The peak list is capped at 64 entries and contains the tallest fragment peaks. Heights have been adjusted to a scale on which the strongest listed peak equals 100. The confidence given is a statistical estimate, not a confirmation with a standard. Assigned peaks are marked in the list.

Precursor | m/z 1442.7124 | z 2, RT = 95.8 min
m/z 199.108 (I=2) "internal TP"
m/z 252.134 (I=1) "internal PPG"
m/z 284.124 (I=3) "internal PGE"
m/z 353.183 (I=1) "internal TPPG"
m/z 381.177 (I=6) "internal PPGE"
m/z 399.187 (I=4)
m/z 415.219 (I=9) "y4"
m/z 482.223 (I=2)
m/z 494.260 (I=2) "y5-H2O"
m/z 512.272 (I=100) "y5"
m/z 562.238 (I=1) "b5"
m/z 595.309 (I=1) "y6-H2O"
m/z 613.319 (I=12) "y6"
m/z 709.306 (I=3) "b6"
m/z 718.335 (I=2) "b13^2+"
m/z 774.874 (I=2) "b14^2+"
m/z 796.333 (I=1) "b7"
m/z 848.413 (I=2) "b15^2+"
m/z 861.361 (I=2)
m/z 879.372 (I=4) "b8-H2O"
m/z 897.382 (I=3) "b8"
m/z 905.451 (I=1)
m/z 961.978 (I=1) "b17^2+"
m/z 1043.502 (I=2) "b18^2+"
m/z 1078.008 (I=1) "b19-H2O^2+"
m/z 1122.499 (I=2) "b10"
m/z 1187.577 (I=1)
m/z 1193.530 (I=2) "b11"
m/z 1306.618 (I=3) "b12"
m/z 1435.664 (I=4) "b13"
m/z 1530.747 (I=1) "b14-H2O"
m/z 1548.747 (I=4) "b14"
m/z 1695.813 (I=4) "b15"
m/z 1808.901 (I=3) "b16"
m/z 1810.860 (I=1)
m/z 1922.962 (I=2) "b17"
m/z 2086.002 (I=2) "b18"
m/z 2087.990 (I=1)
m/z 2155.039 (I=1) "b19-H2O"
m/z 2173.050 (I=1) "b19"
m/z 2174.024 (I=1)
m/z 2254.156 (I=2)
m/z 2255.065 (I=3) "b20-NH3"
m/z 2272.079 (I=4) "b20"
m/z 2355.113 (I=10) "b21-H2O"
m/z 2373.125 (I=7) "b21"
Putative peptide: ESHAHFSTPQALELFLNYSVTPPGEI
Probability correct: 99%
Could also be: nothing close
Modified residues: none; Theoretical neutral mass: 2883.4079 Da; Error: +0.8 ppm; Matched intensity: 93%; Bonds covered: 17 of 25; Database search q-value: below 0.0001; Stretches of unproven order: E1-H5, P9-Q10, P23-I26

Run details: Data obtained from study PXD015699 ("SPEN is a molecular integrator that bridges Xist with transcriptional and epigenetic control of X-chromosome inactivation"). The material is from Mus musculus. Conditions of this sample: material: nuclear extract; extract: GFP-trap immunoprecipitate. enzyme=trypsin. MS2 spectra: HCD, acquired on Q Exactive HF-X.